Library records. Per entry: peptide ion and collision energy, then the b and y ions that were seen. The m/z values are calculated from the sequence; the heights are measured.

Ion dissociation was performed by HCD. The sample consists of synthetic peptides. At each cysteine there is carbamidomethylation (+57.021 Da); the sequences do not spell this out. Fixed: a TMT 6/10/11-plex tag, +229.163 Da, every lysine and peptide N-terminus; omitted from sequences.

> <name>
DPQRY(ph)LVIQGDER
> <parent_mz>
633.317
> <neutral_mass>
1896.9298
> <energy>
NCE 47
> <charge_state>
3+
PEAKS
304.162|100 y2; 345.197|75 b1; 175.119|55 y1; 363.708|10 b4(2+); 485.223|8 b5(2+); 541.765|6 b6(2+); 570.308|5 b3; 717.353|5 y6;
476.210|4 y4; 604.269|4 y5; 442.250|3 b2; 816.421|3 y7; 591.299|2 b7(2+); 929.505|2 y8; 419.188|1 y3

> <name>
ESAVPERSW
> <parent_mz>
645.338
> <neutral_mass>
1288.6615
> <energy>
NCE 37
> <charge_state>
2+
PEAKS
616.350|100 b4; 517.282|67 b3; 931.463|49 y8; 499.777|32 b7(2+); 674.326|31 y5; 359.213|29 b1; 842.446|26 b6; 448.230|19 y3;
446.245|18 b2; 844.431|13 y7; 292.129|12 y2; 205.097|11 y1; 543.293|10 b8(2+); 1085.579|7 b8; 773.394|6 y6

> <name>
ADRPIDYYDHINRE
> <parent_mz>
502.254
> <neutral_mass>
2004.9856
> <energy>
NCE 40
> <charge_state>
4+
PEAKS
449.253|100 b6(2+); 531.289|99 y4; 418.204|60 y3; 669.830|49 b9(2+); 416.234|21 b2; 668.347|20 y5; 334.677|18 y5(2+); 530.785|18 b7(2+);
286.671|15 b3(2+); 612.317|9 b8(2+); 301.207|6 b1; 783.374|6 y6; 304.162|5 y2; 391.740|5 b5(2+); 897.499|4 b6; 492.575|3 b10(3+);
572.335|3 b3; 738.359|3 b10(2+); 148.060|2 y1; 392.191|2 y6(2+); 473.723|2 y7(2+); 1109.501|2 y8; 1338.653|2 b9

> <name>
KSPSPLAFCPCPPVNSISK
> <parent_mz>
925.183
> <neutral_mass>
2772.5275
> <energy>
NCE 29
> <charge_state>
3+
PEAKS
535.824|100 y8(2+); 1070.641|79 y8; 723.913|55 b9(2+); 570.363|54 b7(2+); 643.897|40 b8(2+); 1327.724|40 y10; 534.845|32 b6(2+); 973.588|27 y7;
777.467|21 y5; 463.308|20 y2; 1286.787|20 b8; 852.454|19 b11(2+); 1139.719|18 b7; 1446.818|17 b9; 663.424|14 y4; 376.276|13 y1;
1068.682|11 b6; 429.776|10 b4(2+); 858.545|10 b4; 587.428|9 b1; 674.460|9 b2; 664.366|8 y10(2+); 576.392|7 y3; 1230.671|7 y9;
1703.901|7 b11; 1487.755|6 y11; 744.381|5 y11(2+); 876.535|5 y6; 487.298|4 y7(2+); 337.734|2 b2(2+); 615.839|2 y9(2+); 1634.823|2 y12;
1705.860|2 y13

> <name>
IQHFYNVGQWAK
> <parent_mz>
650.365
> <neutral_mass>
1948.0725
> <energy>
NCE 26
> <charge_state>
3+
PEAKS
516.777|100 b6(2+); 566.311|82 b7(2+); 633.392|79 y3; 818.472|76 y5; 447.313|70 y2; 658.851|68 b9(2+); 594.822|37 b8(2+); 376.276|36 y1;
378.224|28 b4(2+); 459.755|26 b5(2+); 608.372|21 b3; 751.891|20 b10(2+); 761.451|20 y4; 755.440|13 b4; 304.690|12 b3(2+); 917.541|12 y6;
1031.583|12 y7; 1032.546|11 b6; 787.409|10 b11(2+); 918.503|10 b5; 1188.636|7 b8; 471.313|6 b2; 1194.647|6 y8; 1131.615|5 b7;
1316.695|5 b9; 381.229|4 y4(2+); 317.200|3 y3(2+); 343.254|3 b1; 459.274|2 y6(2+); 597.827|2 y8(2+)

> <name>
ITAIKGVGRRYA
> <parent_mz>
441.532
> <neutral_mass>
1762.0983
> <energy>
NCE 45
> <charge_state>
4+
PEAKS
515.339|100 b3; 444.302|86 b2; 343.254|51 b1; 493.344|15 b5(2+); 521.855|13 b6(2+); 409.219|12 y3; 628.423|12 b4; 710.933|7 y11(2+);
253.118|5 y2; 416.929|4 y9(3+); 568.349|4 y8(2+); 599.900|4 b8(2+); 624.891|4 y9(2+); 660.409|4 y10(2+); 389.720|3 y7(2+); 440.608|3 y10(3+);
474.291|3 y11(3+); 571.389|3 b7(2+); 778.432|3 y7; 565.320|2 y4; 721.410|2 y6

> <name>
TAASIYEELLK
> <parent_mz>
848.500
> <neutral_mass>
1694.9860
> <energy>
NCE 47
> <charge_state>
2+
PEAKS
560.324|100 b4; 402.255|77 b2; 473.292|75 b3; 331.218|70 b1; 376.276|61 y1; 673.408|34 b5; 489.360|23 y2; 836.472|19 b6;
965.514|17 b7; 602.444|10 y3; 1094.557|9 b8; 731.486|7 y4; 1023.592|5 y6; 860.529|2 y5

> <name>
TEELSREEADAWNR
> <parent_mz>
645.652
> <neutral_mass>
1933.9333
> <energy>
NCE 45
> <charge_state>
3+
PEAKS
546.278|100 y4; 695.338|89 b10(2+); 589.303|87 b3; 175.119|79 y1; 460.260|48 b2; 702.387|31 b4; 732.342|19 y6; 990.428|19 y8;
331.218|16 b1; 861.385|16 y7; 1233.561|16 y10; 602.306|15 b8(2+); 661.305|15 y5; 789.419|15 b5; 289.162|13 y2; 475.241|12 y3;
473.264|8 b6(2+); 637.825|6 b9(2+); 673.826|6 y11(2+); 730.857|6 b11(2+); 1389.670|5 b10; 537.785|3 b7(2+); 880.918|3 b13(2+); 573.768|2 y9(2+)

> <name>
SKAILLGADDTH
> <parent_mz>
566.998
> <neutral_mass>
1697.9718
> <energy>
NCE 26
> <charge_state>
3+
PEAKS
721.935|100 b10(2+); 772.458|55 b11(2+); 156.077|27 y1; 257.124|22 y2; 664.421|17 b9(2+); 542.878|11 b6(2+); 486.336|10 b5(2+); 429.794|7 b4(2+);
571.389|7 b7(2+); 606.908|5 b8(2+); 372.151|3 y3; 373.252|2 b3(2+); 615.237|2 y6; 728.321|2 y7; 841.405|2 y8; 858.581|1 b4